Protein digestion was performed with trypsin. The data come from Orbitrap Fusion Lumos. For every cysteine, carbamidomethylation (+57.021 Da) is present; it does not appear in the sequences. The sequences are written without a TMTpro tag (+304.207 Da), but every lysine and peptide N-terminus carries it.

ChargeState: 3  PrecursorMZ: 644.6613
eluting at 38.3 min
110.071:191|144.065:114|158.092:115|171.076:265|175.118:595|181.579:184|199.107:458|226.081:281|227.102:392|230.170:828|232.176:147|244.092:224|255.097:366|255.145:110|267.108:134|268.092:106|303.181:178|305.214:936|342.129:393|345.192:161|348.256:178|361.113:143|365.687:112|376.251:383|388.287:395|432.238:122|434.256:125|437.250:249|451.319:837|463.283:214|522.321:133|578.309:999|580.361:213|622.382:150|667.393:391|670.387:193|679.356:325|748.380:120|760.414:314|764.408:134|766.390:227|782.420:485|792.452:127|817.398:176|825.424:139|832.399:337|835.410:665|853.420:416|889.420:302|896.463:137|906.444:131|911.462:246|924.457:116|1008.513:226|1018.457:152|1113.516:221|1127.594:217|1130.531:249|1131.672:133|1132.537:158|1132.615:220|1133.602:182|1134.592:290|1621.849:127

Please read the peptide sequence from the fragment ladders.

Precursor m/z = 644.6613, charge = 3+, neutral mass = 1930.962 Da.

y series, reading in from the C-terminus, initial value water plus a proton (19.018):
y1 451.319: +432.301 = K(+304.21)
y2 580.361: +129.042 = E
y3 667.393: +87.032 = S
y4 782.420: +115.027 = D
y5 911.462: +129.042 = E
y6 1008.513: +97.051 = P
Between the last y ion and the whole peptide (MH+): 923.46 = a gap that this step does not resolve

From a start of one proton (1.007), the b ions read from the N-terminal end:
b1 376.251: +375.244 = A with the terminal +304.21
b2 463.283: +87.032 = S
b3 578.309: +115.026 = D
b4 679.356: +101.047 = T
b5 766.390: +87.034 = S
b6 853.420: +87.030 = S
b7 924.457: +71.037 = A

The peptide ASDTSSAPEDSEK is the match, with a theoretical mass of 1930.962 Da.

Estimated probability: 99%
Ions assigned:
  305.214 cleaved tag
  342.129 PED internal
  348.256 a1
  376.251 b1
  451.319 y1
  463.283 b2
  578.309 b3
  580.361 y2
  667.393 y3
  679.356 b4
  748.380 b5-H2O
  764.408 y4-H2O
  766.390 b5
  782.420 y4
  825.424 a6
  835.410 b6-H2O
  853.420 b6
  896.463 a7
  906.444 b7-H2O
  911.462 y5
  924.457 b7
  1008.513 y6
  1132.537 b9-H2O